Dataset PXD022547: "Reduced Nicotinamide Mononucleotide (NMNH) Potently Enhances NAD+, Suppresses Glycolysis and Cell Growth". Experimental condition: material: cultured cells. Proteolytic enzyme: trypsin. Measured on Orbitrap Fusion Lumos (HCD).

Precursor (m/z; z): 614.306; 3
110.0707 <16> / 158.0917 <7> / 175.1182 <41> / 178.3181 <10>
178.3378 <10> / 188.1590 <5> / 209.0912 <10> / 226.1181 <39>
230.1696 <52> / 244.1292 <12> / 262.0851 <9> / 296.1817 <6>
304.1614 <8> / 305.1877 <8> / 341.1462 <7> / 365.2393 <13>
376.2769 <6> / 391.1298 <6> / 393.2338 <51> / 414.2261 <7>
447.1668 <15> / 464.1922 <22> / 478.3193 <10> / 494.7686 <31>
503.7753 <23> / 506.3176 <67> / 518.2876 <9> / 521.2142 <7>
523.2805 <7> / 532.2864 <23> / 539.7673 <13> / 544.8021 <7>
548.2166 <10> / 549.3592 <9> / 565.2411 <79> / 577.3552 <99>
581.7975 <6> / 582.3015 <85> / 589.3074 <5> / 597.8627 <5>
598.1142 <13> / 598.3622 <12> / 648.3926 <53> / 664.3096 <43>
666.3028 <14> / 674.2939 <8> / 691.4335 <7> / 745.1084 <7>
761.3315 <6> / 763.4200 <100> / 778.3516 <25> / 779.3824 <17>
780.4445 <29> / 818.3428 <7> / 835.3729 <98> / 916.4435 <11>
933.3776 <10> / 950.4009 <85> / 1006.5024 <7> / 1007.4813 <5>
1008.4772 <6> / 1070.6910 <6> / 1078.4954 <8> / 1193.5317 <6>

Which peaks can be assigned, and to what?
175.1182 [y1 +R], 304.1614 [y2 +E], 464.1922 [y3 +C(cam)], 565.2411 [y4 +T], 664.3096 [y5 +V], 778.3516 [y6 +N], 835.3729 [y7 +G], 950.4009 [y8 +D], 503.7753 [b7^2], 532.2864 [b8^2 +G], 589.3074 [b9^2 +N], 158.0917 [y1-17], 447.1668 [y3-17], 548.2166 [y4-17], 761.3315 [y6-17], 818.3428 [y7-17], 933.3776 [y8-17], 494.7686 [b7-18^2], 523.2805 [b8-18^2], 391.1298 [TC(cam)E internal], 230.1696 [cleaved tag]

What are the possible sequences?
{"YLAADK(tmt)DGNVTC(cam)ER": "high, 99%"}

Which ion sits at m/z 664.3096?
At m/z 664.3096: y5, corresponding to the last 5 residues (VTCER), charge 1+.

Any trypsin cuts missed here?
Missed cleavage count: 1; located after K6.